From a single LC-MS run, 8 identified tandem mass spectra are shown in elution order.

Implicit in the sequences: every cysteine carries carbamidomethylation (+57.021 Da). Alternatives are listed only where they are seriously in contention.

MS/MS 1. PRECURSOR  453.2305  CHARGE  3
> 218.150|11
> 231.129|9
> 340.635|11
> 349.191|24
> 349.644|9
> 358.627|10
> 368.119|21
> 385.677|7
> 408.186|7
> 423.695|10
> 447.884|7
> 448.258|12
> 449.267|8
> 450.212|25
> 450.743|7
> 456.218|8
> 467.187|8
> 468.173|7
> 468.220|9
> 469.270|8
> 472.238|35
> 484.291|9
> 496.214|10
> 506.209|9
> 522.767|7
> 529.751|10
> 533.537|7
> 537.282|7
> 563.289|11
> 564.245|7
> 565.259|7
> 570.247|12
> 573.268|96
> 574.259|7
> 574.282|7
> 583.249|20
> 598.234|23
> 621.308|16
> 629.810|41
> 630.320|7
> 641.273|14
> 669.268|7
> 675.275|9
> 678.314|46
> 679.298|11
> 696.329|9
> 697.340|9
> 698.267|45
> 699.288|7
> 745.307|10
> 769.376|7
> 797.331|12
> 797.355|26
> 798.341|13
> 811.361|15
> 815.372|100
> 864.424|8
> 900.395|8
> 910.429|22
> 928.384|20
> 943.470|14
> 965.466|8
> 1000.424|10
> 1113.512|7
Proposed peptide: VISDKHDDVMAK (0.99)
Monoisotopic mass: 1356.6708 Da
Mass error: -0.8 ppm
Fragment annotation: 218.150 [y2]; 349.191 [y3]; 448.258 [y4]; 563.289 [y5]; 678.314 [y6]; 815.372 [y7]; 408.186 [y7^2]; 943.470 [y8]; 472.238 [y8^2]; 529.751 [y9^2]; 573.268 [y10^2]; 629.810 [y11^2]; 910.429 [b8]; 798.341 [y7-NH3]; 368.119 [internal-HDD]; 467.187 [internal-HDDV]; 468.220 [internal-SDKH]; 496.214 [internal-DKHD]

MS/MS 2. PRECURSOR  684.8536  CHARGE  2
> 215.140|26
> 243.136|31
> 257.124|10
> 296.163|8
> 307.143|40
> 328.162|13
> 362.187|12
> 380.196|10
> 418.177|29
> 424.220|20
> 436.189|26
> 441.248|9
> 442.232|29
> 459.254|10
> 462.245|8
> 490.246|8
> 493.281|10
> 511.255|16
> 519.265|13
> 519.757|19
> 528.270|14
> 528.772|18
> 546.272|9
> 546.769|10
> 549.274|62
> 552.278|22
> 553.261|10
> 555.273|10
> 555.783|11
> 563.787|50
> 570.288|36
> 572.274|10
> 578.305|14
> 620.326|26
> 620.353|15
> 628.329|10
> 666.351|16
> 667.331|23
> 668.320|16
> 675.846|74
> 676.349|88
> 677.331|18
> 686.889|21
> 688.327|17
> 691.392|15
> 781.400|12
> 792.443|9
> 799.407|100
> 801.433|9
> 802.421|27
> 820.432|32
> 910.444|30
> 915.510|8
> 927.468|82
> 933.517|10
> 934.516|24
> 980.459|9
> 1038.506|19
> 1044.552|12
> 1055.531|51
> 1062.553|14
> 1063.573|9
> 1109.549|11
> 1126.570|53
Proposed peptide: ELAQQIHLECK (0.99)
Monoisotopic mass: 1367.6867 Da
Mass error: +4.3 ppm
Fragment annotation: 307.143 [y2]; 436.189 [y3]; 549.274 [y4]; 799.407 [y6]; 927.468 [y7]; 1055.531 [y8]; 528.270 [y8^2]; 1126.570 [y9]; 563.787 [y9^2]; 620.326 [y10^2]; 243.136 [b2]; 442.232 [b4]; 570.288 [b5]; 820.432 [b7]; 933.517 [b8]; 1062.553 [b9]; 418.177 [y3-H2O]; 668.320 [y5-H2O]; 781.400 [y6-H2O]; 910.444 [y7-NH3]; 1038.506 [y8-NH3]; 519.265 [y8-H2O^2]; 519.757 [y8-NH3^2]; 1109.549 [y9-NH3]; 555.273 [y9-NH3^2]; 296.163 [b3-H2O]; 424.220 [b4-H2O]; 552.278 [b5-H2O]; 553.261 [b5-NH3]; 666.351 [b6-NH3]; 802.421 [b7-H2O]; 915.510 [b8-H2O]; 1044.552 [b9-H2O]; 215.140 [a2]; 675.846 [parent-H2O^2]; 676.349 [parent-NH3^2]; 257.124 [internal-QQ]; 328.162 [internal-AQQ]; 380.196 [internal-HLE]; 441.248 [internal-LAQQ]; 493.281 [internal-IHLE]; 528.772 [y8^2 M+1]

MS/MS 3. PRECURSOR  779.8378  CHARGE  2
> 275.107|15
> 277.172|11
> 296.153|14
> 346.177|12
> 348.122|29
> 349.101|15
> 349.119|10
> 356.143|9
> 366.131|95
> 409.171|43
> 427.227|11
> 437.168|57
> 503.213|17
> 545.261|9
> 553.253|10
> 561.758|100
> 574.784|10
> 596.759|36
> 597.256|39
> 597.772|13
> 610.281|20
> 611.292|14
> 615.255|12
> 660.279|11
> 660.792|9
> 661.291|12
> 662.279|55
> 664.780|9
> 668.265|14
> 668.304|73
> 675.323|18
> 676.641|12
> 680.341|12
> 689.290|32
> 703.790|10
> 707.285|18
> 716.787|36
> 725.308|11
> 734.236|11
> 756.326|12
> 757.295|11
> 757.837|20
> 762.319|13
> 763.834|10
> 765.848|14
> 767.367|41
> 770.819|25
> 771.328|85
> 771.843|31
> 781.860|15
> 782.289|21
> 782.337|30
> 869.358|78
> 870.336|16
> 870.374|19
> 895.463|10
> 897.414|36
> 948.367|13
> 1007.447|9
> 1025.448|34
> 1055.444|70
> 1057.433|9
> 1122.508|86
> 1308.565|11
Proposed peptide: YSDAPEEVYNSER (0.99)
Monoisotopic mass: 1557.6583 Da
Mass error: +1.7 ppm
Fragment annotation: 668.304 [y5]; 767.367 [y6]; 1025.448 [y8]; 1122.508 [y9]; 561.758 [y9^2]; 1308.565 [y11]; 366.131 [b3]; 437.168 [b4]; 1007.447 [y8-H2O]; 553.253 [y9-NH3^2]; 689.290 [y12-H2O^2]; 348.122 [b3-H2O]; 409.171 [a4]; 771.328 [parent-NH3^2]; 356.143 [internal-PEE]

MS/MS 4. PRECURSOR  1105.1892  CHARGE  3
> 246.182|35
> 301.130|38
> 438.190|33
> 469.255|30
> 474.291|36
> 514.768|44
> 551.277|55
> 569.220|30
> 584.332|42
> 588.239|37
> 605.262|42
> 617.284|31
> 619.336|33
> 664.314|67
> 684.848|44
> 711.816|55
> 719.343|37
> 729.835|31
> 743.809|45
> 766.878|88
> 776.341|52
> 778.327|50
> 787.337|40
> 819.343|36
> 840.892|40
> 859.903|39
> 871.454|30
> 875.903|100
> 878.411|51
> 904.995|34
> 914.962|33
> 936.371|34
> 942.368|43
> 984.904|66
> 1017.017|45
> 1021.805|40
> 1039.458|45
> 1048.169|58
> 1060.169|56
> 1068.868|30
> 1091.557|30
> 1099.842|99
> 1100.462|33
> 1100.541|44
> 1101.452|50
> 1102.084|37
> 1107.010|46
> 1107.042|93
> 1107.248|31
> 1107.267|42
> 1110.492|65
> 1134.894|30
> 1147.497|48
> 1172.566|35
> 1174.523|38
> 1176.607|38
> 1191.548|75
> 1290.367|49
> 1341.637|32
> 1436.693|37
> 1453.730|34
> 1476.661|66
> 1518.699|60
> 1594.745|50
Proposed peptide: HNANINCQSQNGFSPLYMAAQENHIEVVK (0.90)
Monoisotopic mass: 3312.5404 Da
Mass error: +1.6 ppm
Fragment annotation: 246.182 [y2]; 474.291 [y4]; 619.336 [y11^2]; 684.848 [y12^2]; 871.454 [y15^2]; 914.962 [y16^2]; 1017.017 [y18^2]; 664.314 [b6]; 1039.458 [b9]; 1172.566 [y21-H2O^2]; 778.327 [b14-NH3^2]; 1476.661 [b26-NH3^2]

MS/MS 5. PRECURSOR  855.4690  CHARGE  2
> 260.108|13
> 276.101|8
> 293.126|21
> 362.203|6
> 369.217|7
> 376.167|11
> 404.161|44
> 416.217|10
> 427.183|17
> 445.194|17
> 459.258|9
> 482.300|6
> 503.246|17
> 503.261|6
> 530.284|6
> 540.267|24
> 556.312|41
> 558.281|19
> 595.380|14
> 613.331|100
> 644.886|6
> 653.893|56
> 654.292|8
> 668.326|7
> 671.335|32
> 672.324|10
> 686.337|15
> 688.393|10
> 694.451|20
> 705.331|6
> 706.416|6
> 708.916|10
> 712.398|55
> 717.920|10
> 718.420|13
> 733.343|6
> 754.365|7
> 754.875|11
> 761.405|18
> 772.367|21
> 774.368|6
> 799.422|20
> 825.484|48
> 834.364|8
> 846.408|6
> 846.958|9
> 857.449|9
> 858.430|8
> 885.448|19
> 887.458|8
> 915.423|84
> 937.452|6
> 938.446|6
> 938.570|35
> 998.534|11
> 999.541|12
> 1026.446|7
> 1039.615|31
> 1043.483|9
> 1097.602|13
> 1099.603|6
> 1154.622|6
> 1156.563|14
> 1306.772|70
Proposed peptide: SGMQPGLTLIVGPPGTGK (0.99)
Monoisotopic mass: 1708.9182 Da
Mass error: +3.1 ppm
Fragment annotation: 362.203 [y4]; 459.258 [y5]; 556.312 [y6]; 613.331 [y7]; 712.398 [y8]; 825.484 [y9]; 938.570 [y10]; 1039.615 [y11]; 1306.772 [y14]; 653.893 [y14^2]; 717.920 [y15^2]; 276.101 [b3]; 404.161 [b4]; 772.367 [b8]; 885.448 [b9]; 998.534 [b10]; 1097.602 [b11]; 1154.622 [b12]; 644.886 [y14-H2O^2]; 708.916 [y15-H2O^2]; 654.292 [b7-NH3]; 754.365 [b8-H2O]; 376.167 [a4]; 846.958 [parent-NH3^2]; 260.108 [internal-MQ]; 482.300 [internal-PGLTL]; 595.380 [internal-PGLTLI]; 718.420 [y15^2 M+1]; 999.541 [b10 M+1]

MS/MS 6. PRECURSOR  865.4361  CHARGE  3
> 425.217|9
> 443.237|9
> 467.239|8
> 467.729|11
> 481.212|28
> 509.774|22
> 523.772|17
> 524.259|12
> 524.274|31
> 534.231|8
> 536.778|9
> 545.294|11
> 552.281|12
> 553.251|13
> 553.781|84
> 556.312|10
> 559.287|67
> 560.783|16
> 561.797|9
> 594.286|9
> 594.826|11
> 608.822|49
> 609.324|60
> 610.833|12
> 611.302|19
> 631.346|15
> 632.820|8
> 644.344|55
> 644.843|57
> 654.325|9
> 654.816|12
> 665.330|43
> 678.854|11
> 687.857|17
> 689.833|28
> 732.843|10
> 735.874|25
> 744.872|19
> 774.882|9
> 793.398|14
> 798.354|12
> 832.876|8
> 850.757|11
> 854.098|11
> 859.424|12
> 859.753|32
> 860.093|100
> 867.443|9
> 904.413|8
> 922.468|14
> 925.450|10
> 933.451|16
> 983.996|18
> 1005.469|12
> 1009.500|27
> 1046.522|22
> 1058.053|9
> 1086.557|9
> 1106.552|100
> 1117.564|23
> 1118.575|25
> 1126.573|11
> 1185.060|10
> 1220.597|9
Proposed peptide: LYGHGYEIIAVASNPSGSIIASSCK (0.90)
Monoisotopic mass: 2593.2846 Da
Mass error: +0.7 ppm
Fragment annotation: 481.212 [y4]; 665.330 [y6]; 922.468 [y9]; 1009.500 [y10]; 1106.552 [y11]; 553.781 [y11^2]; 1220.597 [y12]; 654.325 [y13^2]; 689.833 [y14^2]; 774.882 [y16^2]; 933.451 [b8]; 1046.522 [b9]; 523.772 [b9^2]; 1117.564 [b10]; 559.287 [b10^2]; 608.822 [b11^2]; 644.344 [b12^2]; 687.857 [b13^2]; 744.872 [b14^2]; 793.398 [b15^2]; 534.231 [y5-H2O]; 678.854 [b13-H2O^2]; 735.874 [b14-H2O^2]; 859.424 [parent-H2O^3]; 859.753 [parent-NH3^3]; 609.324 [b11^2 M+1]; 644.843 [b12^2 M+1]; 1118.575 [b10 M+1]

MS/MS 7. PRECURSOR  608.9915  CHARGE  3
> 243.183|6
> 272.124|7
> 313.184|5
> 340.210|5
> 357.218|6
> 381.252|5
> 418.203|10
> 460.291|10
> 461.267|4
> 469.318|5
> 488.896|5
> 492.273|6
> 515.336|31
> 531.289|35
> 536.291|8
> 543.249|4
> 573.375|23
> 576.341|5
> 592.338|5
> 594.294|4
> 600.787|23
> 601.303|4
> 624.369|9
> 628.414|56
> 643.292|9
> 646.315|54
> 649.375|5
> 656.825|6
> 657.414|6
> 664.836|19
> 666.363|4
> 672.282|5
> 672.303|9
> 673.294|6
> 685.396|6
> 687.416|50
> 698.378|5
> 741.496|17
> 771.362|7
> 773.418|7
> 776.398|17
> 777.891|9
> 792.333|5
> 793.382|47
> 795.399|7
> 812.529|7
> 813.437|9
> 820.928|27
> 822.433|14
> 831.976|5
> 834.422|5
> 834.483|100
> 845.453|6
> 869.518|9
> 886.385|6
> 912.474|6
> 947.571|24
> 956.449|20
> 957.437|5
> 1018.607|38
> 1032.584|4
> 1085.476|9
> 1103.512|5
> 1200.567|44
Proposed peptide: ALAQLKPFYFDLENR (0.99)
Monoisotopic mass: 1823.9570 Da
Mass error: -2.4 ppm
Fragment annotation: 418.203 [y3]; 531.289 [y4]; 646.315 [y5]; 793.382 [y6]; 956.449 [y7]; 1103.512 [y8]; 1200.567 [y9]; 600.787 [y9^2]; 664.836 [y10^2]; 820.928 [y13^2]; 869.518 [b8]; 1032.584 [b9]; 543.249 [y8-H2O^2]; 776.398 [y12-H2O^2]; 313.184 [internal-LAQ]
Probably co-isolated: EAALFNLATLR/2 at m/z 609.84, with 272.124 [b3]; 460.291 [y4]; 573.375 [y5]; 687.416 [y6]; 834.483 [y7]; 947.571 [y8]; 1018.607 [y9]

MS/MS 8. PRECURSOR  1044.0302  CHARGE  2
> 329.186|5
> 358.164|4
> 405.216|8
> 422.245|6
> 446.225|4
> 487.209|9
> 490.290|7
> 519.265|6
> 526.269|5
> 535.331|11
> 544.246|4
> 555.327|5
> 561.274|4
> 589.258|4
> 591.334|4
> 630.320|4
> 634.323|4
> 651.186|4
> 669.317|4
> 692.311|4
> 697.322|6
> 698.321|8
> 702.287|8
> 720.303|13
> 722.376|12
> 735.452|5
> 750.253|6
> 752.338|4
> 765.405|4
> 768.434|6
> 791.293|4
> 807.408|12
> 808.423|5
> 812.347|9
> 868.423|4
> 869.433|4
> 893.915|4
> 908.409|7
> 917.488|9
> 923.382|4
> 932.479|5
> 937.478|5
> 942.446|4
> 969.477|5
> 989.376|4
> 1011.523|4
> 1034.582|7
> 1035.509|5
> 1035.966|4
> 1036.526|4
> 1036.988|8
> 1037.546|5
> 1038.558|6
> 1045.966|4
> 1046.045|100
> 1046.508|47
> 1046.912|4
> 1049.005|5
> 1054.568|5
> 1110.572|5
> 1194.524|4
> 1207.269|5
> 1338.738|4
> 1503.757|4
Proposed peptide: KFEEYDLELITDTITEK (0.90)
Monoisotopic mass: 2086.0358 Da
Mass error: +4.8 ppm
Fragment annotation: 490.290 [y4]; 591.334 [y5]; 807.408 [y7]; 405.216 [b3]; 697.322 [b5]; 812.347 [b6]; 908.409 [b7-NH3]; 1035.509 [parent-NH3^2]

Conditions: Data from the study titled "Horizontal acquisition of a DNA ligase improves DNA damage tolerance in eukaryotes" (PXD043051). Species sampled: Adineta vaga. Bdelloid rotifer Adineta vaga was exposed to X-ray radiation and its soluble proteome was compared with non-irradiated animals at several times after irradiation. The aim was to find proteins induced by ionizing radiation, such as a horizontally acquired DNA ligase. Sample details: material: whole animal soluble protein extract. Proteins were subjected to digestion with trypsin. Instrument = timsTOF Pro.